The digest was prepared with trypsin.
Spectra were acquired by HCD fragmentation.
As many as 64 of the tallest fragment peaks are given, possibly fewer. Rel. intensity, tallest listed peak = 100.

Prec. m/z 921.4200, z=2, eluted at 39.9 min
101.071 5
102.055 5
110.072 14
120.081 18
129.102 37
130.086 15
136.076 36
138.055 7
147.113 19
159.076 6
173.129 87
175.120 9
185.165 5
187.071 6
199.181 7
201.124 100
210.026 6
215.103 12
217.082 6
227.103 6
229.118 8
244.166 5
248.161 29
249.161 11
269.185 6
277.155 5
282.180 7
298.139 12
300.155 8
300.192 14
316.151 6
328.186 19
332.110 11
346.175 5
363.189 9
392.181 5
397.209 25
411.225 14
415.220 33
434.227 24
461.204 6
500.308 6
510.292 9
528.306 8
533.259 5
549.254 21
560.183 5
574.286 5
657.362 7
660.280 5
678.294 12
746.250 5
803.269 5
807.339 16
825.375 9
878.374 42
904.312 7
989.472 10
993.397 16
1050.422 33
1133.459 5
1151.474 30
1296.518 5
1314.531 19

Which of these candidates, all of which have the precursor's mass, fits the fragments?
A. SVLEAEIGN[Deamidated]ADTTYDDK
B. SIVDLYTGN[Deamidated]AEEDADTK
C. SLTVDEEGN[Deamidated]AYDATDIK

Answer: B (SIVDLYTGN[Deamidated]AEEDADTK).

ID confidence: very strong
Labelled peaks:
Imm-E 102.055
y1-H2O 129.102
y1-NH3 130.086
Imm-Y 136.076
y1 147.113
int. TG 159.076
a2 173.129
int. N[Deamidated]A 187.071
b2 201.124
int. VD 215.103
int. DT 217.082
int. DL 229.118
y2 248.161
int. LY-CO 249.161
int. LY 277.155
b3-H2O 282.180
b3 300.192
int. IVD 328.186
y3 363.189
int. DLY 392.181
b4-H2O 397.209
b4 415.220
y4 434.227
a5 500.308
b5-H2O 510.292
b5 528.306
y5 549.254
y6-H2O 660.280
y6 678.294
y7 807.339
y8 878.374
y9 993.397
y10 1050.422
y11-H2O 1133.459
y11 1151.474
y12-H2O 1296.518
y12 1314.531